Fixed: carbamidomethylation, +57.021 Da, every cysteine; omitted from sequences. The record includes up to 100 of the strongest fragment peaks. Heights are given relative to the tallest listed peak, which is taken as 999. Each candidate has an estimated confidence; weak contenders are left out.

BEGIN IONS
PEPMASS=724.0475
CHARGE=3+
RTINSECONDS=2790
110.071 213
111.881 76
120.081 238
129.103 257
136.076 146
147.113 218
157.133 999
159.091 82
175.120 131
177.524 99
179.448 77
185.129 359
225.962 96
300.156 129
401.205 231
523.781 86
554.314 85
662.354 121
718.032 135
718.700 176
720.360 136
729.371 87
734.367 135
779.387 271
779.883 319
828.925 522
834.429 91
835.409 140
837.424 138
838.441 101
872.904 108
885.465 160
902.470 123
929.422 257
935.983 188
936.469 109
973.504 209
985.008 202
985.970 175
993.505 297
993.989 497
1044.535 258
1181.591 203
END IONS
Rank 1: AIDTLVTQFHAASADNGPTLK
Assignment confidence: 0.90
Runners-up: none
Chemical formula: C95H152N26O32
Calculated monoisotopic mass: 2169.1066 Da
Precursor error: +6.5 ppm
Intensity explained: 63%
Fragment assignments:
- 157.133: a2
- 828.925: y16^2+
- 185.129: b2
- 779.883: y15^2+ 13C
- 993.505: y19^2+
- 779.387: y15^2+
- 1044.535: y11
- 129.103: y1-H2O
- 120.081: imm. F
- 401.205: b4
- 147.113: y1
- 110.071: imm. H
- 973.504: y10
- 1181.591: y12
- 935.983: y18^2+
- 885.465: y17^2+
- 720.360: y14-NH3^2+
- 718.032: parent-H2O^3+
- 300.156: b3
- 902.470: y9

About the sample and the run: Sample origin: Scophthalmus maximus. Conditions of this sample: material: liver lipid droplets; time: 48 hours post-injection; treatment: PBS injection (control). Protease for the digest: trypsin. Fragmentation by HCD; spectra measured on Q Exactive HF.